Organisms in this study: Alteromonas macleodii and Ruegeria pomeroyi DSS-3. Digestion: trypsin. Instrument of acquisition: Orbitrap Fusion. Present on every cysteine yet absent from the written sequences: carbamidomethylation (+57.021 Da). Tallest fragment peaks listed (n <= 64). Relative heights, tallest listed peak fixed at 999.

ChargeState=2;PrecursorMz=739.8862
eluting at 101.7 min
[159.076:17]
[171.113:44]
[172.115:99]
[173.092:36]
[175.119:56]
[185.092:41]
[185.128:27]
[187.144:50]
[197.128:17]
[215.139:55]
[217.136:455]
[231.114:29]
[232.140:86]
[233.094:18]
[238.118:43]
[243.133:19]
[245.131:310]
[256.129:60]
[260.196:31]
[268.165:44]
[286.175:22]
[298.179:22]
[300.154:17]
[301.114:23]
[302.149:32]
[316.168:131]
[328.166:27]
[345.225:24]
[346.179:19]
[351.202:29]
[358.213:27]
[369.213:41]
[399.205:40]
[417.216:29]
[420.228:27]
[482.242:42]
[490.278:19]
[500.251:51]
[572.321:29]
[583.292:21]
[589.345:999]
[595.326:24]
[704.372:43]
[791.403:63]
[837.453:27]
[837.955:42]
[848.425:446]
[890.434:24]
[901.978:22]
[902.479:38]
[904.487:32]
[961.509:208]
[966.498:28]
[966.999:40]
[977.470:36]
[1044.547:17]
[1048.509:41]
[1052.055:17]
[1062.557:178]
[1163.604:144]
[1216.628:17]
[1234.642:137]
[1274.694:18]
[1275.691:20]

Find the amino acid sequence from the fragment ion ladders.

The neutral mass of the precursor (m/z 739.8862, 2+) is 1477.758 Da.

y ladder, read from the C-terminal end, beginning with water plus a proton (19.018):
y1 175.119: +156.101 = R
y2 232.140: +57.021 = G
y3 345.225: +113.085 = L/I
y5 589.345: +244.120 = a gap consistent with F + P, or L/I + M
y6 704.372: +115.027 = D
y7 791.403: +87.031 = S
y8 848.425: +57.022 = G
y9 961.509: +113.084 = L/I
y10 1062.557: +101.048 = T
y11 1163.604: +101.047 = T
y12 1234.642: +71.038 = A
Interval from the last y ion to the full peptide (MH+): 244.12 = a gap consistent with F + P, or L/I + M

b series (read from the N-terminus; start 1.007, a proton):
b2 245.131: +244.124 = a gap consistent with F + P, or L/I + M
b3 316.168: +71.037 = A
b4 417.216: +101.048 = T
b ion 890.434: +473.218 = an open gap

These steps get as far as [244.124]ATTLGSD[244.120]LGR, leaving the gaps open. Mass does not tell L from I, so L stands for either.

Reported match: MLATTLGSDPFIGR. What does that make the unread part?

- ML: calculated 244.125, observed 244.124
- PF: calculated 244.121, observed 244.120
The whole peptide comes to 1477.760 Da, against 1477.758 measured.

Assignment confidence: high
Marked peaks:
m/z 175.12: y1
m/z 232.14: y2
m/z 345.23: y3
m/z 589.35: y5
m/z 704.37: y6
m/z 791.40: y7
m/z 848.43: y8
m/z 961.51: y9
m/z 1062.56: y10
m/z 1163.60: y11
m/z 1234.64: y12
m/z 245.13: b2
m/z 316.17: b3
m/z 417.22: b4
m/z 890.43: b9
m/z 572.32: y5-NH3
m/z 1044.55: y10-H2O
m/z 1216.63: y12-H2O
m/z 399.21: b4-H2O
m/z 500.25: b5-H2O
m/z 217.14: a2
m/z 171.11: internal-LG
m/z 173.09: internal-AT
m/z 185.13: internal-LA
m/z 187.14: internal-TL-CO
m/z 197.13: internal-TL-H2O
m/z 215.14: internal-TL
m/z 268.17: internal-LAT-H2O
m/z 286.18: internal-LAT
m/z 358.21: internal-PFI